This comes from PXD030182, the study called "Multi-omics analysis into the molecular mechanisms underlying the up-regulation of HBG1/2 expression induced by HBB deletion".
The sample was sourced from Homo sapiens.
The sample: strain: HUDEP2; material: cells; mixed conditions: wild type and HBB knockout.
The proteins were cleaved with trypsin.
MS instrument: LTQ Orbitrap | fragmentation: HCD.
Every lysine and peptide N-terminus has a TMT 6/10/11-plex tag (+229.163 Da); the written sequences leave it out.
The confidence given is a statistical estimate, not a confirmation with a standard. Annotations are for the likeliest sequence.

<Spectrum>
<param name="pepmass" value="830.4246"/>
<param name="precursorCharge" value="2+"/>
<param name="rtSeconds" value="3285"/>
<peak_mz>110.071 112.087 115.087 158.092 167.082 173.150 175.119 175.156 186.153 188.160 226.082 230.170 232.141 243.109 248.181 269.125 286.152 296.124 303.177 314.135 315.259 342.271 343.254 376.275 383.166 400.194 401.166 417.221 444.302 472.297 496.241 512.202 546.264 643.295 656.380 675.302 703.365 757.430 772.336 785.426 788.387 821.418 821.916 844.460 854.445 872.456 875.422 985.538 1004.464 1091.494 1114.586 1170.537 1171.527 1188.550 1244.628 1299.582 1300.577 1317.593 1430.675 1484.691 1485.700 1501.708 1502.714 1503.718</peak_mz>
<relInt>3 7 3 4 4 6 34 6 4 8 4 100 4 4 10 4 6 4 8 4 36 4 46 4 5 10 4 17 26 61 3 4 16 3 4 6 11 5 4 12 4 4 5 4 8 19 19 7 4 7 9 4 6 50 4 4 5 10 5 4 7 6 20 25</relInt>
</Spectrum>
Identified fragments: y1 +R at 175.119; y2 +Q at 303.177; y3 +N at 417.221; y4 +E at 546.264; y5 +E at 675.302; y6 +L at 788.387; y7 +S at 875.422; y8 +E at 1004.464; y9 +S at 1091.494; y10 +P at 1188.550; y11 +E at 1317.593; b1 +L at 343.254; b2 +E at 472.297; b4 +PS at 656.380; b5 +E at 785.426; b6 +S at 872.456; b7 +L at 985.538; b8 +E at 1114.586; y1-NH3 at 158.092; y2-NH3 at 286.152; y3-NH3 at 400.194; y10-H2O at 1170.537; y10-NH3 at 1171.527; y11-H2O at 1299.582; y11-NH3 at 1300.577; b6-H2O at 854.445; a1 at 315.259; a2 at 444.302; a5 at 757.430; a6 at 844.460; parent-H2O^2 at 821.418; parent-NH3^2 at 821.916; internal NQ at 243.109; internal EPS-H2O at 296.124; internal EPS at 314.135; internal PSES at 401.166; internal PSESLE at 643.295; imm. R-NH3 at 112.087; whole tag at 230.170
Call: LEPSESLEENQR 0.99
Mods: only the fixed ones
Calculated mass: 1658.8314 Da
Precursor mass error: +1.9 ppm
Bond coverage: 11 of 11
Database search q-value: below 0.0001
Measured neutral mass: 1658.835 Da
Order not shown by the fragments: none